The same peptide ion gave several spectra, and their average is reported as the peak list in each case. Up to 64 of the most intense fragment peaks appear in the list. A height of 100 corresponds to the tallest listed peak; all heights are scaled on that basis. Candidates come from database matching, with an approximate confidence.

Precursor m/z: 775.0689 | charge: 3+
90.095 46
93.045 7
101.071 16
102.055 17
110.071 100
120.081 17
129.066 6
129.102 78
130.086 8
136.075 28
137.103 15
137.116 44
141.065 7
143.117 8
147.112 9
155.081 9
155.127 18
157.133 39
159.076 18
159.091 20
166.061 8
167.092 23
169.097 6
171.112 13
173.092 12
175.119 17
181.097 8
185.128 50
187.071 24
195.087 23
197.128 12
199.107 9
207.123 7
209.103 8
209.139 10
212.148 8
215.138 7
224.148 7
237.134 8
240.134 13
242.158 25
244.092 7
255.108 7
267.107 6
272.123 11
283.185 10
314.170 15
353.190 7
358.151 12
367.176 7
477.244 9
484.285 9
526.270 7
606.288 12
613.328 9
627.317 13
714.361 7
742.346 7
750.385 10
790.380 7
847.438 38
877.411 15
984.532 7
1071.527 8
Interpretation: LAEAYGHVGIQISHPHELESK[+8.0142]
Probability: 99%
Other candidates: none
Chemical formula: C97[13C]6H159N27[15N]2O32
Protein match: Acetolactate synthase isozyme 3 large subunit (ilvI, P00893)
Protein's organism: Escherichia coli
Order not fixed by the main ion series: L1-A2, A4-H7, V8-I12, S13-H14, L18-E19
Interpreted peaks: y1 155.127, y2 242.158, y4 484.285, y5 613.328, y6 750.385, y7 847.438, y9 1071.527, b2 185.128, b3 314.170, b7 742.346, y1-H2O 137.116, y2-H2O 224.148, y3-H2O 353.190, a2 157.133, a7 714.361, internal AEA 272.123, internal YGH 358.151, internal PHEL 477.244, internal PHELE 606.288, imm(Q) 101.071, imm(E) 102.055, imm(H) 110.071, imm(Y) 136.075

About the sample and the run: Sample species: Escherichia coli. Note that fragmentation was by HCD.